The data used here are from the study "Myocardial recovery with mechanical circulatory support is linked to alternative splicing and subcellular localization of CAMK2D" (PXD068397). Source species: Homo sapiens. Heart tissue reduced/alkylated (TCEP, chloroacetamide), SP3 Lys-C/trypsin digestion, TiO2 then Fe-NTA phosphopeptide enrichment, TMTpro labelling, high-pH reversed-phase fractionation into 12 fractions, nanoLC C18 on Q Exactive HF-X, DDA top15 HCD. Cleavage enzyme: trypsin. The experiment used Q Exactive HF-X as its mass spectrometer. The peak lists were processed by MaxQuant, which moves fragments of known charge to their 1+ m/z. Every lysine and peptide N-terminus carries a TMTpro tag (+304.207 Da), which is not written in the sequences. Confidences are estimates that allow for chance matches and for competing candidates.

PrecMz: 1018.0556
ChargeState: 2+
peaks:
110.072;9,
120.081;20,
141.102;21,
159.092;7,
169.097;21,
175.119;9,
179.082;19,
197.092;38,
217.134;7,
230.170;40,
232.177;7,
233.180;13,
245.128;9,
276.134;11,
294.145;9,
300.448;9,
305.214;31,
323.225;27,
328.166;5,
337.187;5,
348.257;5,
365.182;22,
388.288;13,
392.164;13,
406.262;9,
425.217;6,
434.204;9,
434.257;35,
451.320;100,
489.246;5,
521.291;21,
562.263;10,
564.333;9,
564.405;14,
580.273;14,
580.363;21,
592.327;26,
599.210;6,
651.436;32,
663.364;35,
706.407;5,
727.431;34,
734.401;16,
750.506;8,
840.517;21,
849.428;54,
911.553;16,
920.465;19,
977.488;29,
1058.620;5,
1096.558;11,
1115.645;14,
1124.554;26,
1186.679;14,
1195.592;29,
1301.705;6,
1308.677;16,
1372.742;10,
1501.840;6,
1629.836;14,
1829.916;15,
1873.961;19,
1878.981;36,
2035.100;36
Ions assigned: y1+ +K (451.320); y2+ +E (580.363); y3+ +F (727.431); y4+ +L (840.517); y5+ +A (911.553); y6+ +F (1058.620); y7+ +G (1115.645); y8+ +A (1186.679); y9+ +D (1301.705); y10+ +A (1372.742); b1+ +E (434.257); b2+ +S (521.291); b3+ +A (592.327); b4+ +A (663.364); b5+ +A (734.401); b6+ +D (849.428); b7+ +A (920.465); b8+ +G (977.488); b9+ +F (1124.554); b10+ +A (1195.592); b11+ +L (1308.677); a1+ (406.262); a3+ (564.333); a5+ (706.407); a9+ (1096.558); p+ (2035.100); int(AGF) (276.134); imm F (120.081); cleaved tag (305.214)
Match: ESAAADAGFALFEK - secure
Mods: only the fixed ones
Chemical formula: C80[13C]14H145N17[15N]4O28
Monoisotopic mass: 2034.0919 Da
Share of listed intensity explained: 57%
Bond coverage: 13 of 13
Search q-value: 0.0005
Protein: RNA-binding protein 5 (RBM5, P52756)
Precursor neutral mass: 2034.097 Da
Residues whose order the peaks leave open: none